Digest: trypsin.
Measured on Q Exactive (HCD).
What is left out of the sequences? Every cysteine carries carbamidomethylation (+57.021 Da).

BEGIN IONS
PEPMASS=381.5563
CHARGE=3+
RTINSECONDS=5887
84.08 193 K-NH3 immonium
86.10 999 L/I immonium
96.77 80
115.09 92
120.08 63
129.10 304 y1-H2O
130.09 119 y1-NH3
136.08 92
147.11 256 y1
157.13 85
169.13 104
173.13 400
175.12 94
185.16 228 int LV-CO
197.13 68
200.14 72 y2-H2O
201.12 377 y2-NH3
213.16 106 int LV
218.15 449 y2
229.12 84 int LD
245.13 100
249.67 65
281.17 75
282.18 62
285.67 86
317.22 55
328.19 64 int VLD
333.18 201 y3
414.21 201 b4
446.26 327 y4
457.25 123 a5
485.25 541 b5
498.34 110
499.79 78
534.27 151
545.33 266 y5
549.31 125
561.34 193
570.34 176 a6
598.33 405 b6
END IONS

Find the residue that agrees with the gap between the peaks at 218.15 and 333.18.
Measured gap 115.03 versus residue mass 115.03: a match to aspartate (D).

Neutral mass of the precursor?
1141.647 Da, obtained as 3 × (m/z − 1.00728).

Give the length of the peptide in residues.
11 residues in total.

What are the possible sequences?
#1 GRAEALVLDAK (very strong, 99%)

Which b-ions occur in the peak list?
b4, b5 and b6.

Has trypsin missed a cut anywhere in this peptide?
1 missed: after R2.

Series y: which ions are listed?
y1, y2, y3, y4 and y5.

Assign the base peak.
The ion at m/z 86.10 is L/I immonium, corresponding to the immonium ion of leucine or isoleucine.